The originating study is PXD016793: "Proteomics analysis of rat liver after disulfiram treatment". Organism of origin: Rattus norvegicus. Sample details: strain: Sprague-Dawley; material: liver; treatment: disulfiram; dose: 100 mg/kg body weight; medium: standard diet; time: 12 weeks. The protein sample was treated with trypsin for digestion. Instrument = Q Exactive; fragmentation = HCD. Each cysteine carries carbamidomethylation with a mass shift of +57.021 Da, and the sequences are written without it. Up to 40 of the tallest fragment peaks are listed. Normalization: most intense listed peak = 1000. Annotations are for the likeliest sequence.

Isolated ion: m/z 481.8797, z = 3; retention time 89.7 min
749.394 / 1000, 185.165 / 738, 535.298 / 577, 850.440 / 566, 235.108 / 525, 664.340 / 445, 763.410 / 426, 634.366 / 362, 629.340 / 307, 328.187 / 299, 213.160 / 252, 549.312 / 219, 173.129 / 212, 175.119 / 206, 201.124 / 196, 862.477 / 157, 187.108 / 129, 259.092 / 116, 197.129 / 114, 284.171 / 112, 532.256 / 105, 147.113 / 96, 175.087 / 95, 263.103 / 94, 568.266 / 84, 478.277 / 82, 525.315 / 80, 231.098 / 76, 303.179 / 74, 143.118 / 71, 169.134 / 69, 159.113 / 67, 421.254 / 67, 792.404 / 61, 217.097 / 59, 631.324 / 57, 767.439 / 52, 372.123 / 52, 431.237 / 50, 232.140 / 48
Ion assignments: 147.113 y1, 235.108 a2, 263.103 b2, 284.171 y2, 431.237 y3, 629.340 y5, 792.404 y6
Top hit: DFEEMYPTFHK
Confidence in the match: 90%
Theoretical neutral mass: 1442.6177 Da
Error: -0.3 ppm
Share of listed intensity explained: 15%
Protein's organism: Rattus norvegicus
Observed mass: 1442.617 Da
Stretches of unproven order: D1-F2, E3-M5, P7-T8
Further peaks fit a co-eluting peptide: LSVDQFVR (2+, m/z 482.27): 175.119 y1, 201.124 b2, 421.254 y3, 549.312 y4, 664.340 y5, 763.410 y6, 850.440 y7